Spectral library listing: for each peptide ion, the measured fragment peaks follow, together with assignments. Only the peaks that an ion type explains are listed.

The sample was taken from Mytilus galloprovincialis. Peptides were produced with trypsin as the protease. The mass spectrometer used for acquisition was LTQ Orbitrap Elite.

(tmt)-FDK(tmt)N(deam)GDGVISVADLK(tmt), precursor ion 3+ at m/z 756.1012
120.081 83 Imm-F
230.170 999 tag ion
349.244 79 a1
376.275 307 y1
377.238 59 b1
464.269 47 a2
489.360 488 y2
492.264 244 b2
604.387 179 y3
675.423 259 y4
774.494 55 y5
861.524 259 y6
964.542 482 b4
974.601 101 y7
1136.587 468 b6
1193.619 275 b7
1302.734 123 y11
1405.772 147 b9
1492.804 150 b10
Reliability: 99%

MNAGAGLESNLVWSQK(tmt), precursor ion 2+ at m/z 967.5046
104.053 231 Imm-M
186.087 209 GAG internal
229.064 71 b2-NH3
230.170 999 tag ion
243.109 144 NAG internal
246.090 532 b2
299.170 68 GAGL internal
313.113 102 ESN-H2O internal
314.144 75 NAGA internal
315.165 139 SNL internal
317.126 163 b3
331.124 64 ESN internal
357.122 80 b4-NH3
376.276 481 y1
485.180 59 b6-NH3
487.307 98 y2-NH3
504.333 329 y2
591.366 878 y3
759.430 78 y4-H2O
760.420 103 y4-NH3
777.444 919 y4
876.512 287 y5
989.591 58 y6
Reliability: 99%